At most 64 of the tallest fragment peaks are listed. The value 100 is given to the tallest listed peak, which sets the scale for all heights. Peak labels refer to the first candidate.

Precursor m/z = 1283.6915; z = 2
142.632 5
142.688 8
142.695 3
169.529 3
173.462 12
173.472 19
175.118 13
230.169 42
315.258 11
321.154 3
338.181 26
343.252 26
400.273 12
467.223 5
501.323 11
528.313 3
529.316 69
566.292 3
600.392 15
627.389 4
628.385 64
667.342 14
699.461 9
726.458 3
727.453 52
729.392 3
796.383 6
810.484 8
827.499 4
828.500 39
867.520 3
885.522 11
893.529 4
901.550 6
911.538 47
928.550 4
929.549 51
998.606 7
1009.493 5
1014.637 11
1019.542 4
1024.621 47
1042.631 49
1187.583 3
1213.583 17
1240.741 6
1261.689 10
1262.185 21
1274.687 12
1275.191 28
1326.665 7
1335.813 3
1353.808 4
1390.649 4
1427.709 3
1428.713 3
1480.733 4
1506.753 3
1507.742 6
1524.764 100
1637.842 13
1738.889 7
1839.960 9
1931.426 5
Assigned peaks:
1524.76 y13
529.32 b3
628.39 b4
727.45 b5
929.55 b7
1042.63 b8
1024.62 b8-H2O
911.54 b7-H2O
230.17 whole tag
828.50 b6
1275.19 precursor-NH3^2
338.18 y2
343.25 b1
1213.58 y10
600.39 a4
667.34 y5
175.12 y1
1637.84 y14
1274.69 precursor-H2O^2
400.27 b2
1014.64 a8
315.26 a1
501.32 a3
1839.96 y16
699.46 a5
810.48 b6-H2O
1738.89 y15
1326.67 y11
1240.74 b10
796.38 y6
1507.74 y13-NH3
901.55 a7
1009.49 y8
467.22 y3
1353.81 b11
1019.54 y18^2
1428.71 y12 iso1
1335.81 b11-H2O
566.29 y4
321.15 y2-NH3
1427.71 y12
1506.75 y13-H2O
Shortlist: {"[+229.1629]-LGEVVTTIPTIGFNVETVEYR": 0.90}
Molecular formula: C114[13C]4H189N26[15N]O36; Calculated mass: 2565.3893 Da; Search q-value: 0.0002; Taxon: Chaetomium thermophilum

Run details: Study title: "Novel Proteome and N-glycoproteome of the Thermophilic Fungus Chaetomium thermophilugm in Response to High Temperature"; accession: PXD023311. The sample under study is from Thermochaetoides thermophila. Recorded for this sample: strain: CGMCC 3.17990; material: mycelium; medium: CCM medium; time: 3 days growth; temperature: 30, 50 and 55 °C mixed in one TMT set; fraction: 10. The proteins had been digested by trypsin. Mass spectrometer: Q Exactive Plus. Fragmentation method: HCD.